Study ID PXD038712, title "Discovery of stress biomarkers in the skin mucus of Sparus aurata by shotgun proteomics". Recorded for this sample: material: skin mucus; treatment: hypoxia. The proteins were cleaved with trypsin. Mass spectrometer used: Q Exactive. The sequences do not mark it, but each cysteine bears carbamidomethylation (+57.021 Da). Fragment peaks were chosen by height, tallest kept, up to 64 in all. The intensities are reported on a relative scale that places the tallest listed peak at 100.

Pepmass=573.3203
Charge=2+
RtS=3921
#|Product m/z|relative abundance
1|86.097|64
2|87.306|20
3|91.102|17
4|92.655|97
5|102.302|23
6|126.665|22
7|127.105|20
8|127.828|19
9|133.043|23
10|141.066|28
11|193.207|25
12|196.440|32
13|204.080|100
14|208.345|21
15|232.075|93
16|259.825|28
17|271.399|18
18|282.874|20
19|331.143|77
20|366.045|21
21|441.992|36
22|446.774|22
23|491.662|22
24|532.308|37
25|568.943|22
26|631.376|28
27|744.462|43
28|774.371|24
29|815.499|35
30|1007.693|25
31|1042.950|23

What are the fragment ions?
m/z 86.10: imm L/I
m/z 133.04: a1
m/z 204.08: a2
m/z 232.08: b2
m/z 331.14: b3
m/z 532.31: y5
m/z 631.38: y6
m/z 744.46: y7
m/z 815.50: y8

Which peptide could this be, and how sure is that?
#1 CAVALVGNLTK (0.99)

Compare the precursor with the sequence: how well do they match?
Compared with the calculated m/z (573.3210), the error amounts to -1.2 ppm.